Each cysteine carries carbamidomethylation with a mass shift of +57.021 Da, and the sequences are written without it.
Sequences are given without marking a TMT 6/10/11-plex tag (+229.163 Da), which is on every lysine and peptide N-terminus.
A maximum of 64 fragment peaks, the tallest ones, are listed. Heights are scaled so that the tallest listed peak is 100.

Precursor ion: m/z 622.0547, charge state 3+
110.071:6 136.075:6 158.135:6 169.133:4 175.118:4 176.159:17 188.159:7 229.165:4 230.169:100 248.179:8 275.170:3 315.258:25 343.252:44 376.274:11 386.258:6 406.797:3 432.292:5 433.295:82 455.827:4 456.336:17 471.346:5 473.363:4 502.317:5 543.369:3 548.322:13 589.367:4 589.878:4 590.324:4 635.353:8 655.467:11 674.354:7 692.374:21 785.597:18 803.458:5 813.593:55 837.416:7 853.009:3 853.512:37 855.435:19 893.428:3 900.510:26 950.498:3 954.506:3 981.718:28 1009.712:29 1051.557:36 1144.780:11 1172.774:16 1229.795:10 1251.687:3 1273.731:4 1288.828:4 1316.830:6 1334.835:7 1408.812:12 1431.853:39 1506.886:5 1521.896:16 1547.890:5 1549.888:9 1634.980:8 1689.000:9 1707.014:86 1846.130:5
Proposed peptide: ILKPVYGSDGK, 99%
Modified residues: only the fixed ones
Chemical formula: C78[13C]12H149N16[15N]3O22
Calculated monoisotopic mass: 1863.1438 Da
Mass error: -0.8 ppm
Cleavages seen: 10 of 10
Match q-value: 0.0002
Precursor neutral mass: 1863.142 Da
Residues whose order the peaks leave open: none
Annotated peaks:
376.27: y(1)+
433.30: y(2)+
548.32: y(3)+
635.35: y(4)+
692.37: y(5)+
855.44: y(6)+
954.51: y(7)+
1051.56: y(8)+
1408.81: y(9)+
1521.90: y(10)+
343.25: b(1)+
456.34: b(2)+
813.59: b(3)+
455.83: b(4)++
1009.71: b(5)+
1172.77: b(6)+
1229.80: b(7)+
1316.83: b(8)+
1431.85: b(9)+
315.26: a(1)+
785.60: a(3)+
981.72: a(5)+
1144.78: a(6)+
1288.83: a(8)+
471.35: LK internal
136.08: Y immonium
230.17: intact tag

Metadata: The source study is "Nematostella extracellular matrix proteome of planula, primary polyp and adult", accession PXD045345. Source species: Nematostella vectensis. Enzyme: trypsin. Acquisition was done on Q Exactive.